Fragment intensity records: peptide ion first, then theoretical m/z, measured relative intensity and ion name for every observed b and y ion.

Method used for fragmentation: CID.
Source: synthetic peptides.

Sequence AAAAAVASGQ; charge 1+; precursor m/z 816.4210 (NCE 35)
285.156 11 b4
291.130 2 y3
356.193 29 b5
362.167 8 y4
455.261 87 b6
461.235 25 y5
526.298 100 b7
532.273 14 y6
603.310 11 y7
613.330 72 b8
670.352 97 b9
674.347 21 y8
745.384 2 y9

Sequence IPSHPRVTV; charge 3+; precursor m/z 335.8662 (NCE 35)
110.071 1 imm. H
118.086 1 y1
211.144 1 b2
218.121 1 b4²⁺
219.134 1 y2
286.182 5 y5²⁺
298.176 3 b3
318.202 1 y3
344.698 1 b6²⁺
354.711 2 y6²⁺
394.232 1 b7²⁺
398.227 5 y7²⁺
435.235 1 b4
444.756 1 b8²⁺
446.754 100 y8²⁺
474.303 1 y4
571.356 2 y5
708.415 1 y6
787.457 1 b7
795.447 1 y7

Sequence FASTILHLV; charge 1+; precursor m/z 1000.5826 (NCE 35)
306.145 1 b3
368.229 11 y3
481.313 7 y4
520.277 1 b5
594.397 3 y5
633.361 3 b6
695.445 3 y6
770.420 50 b7
782.477 6 y7
853.514 1 y8
883.504 100 b8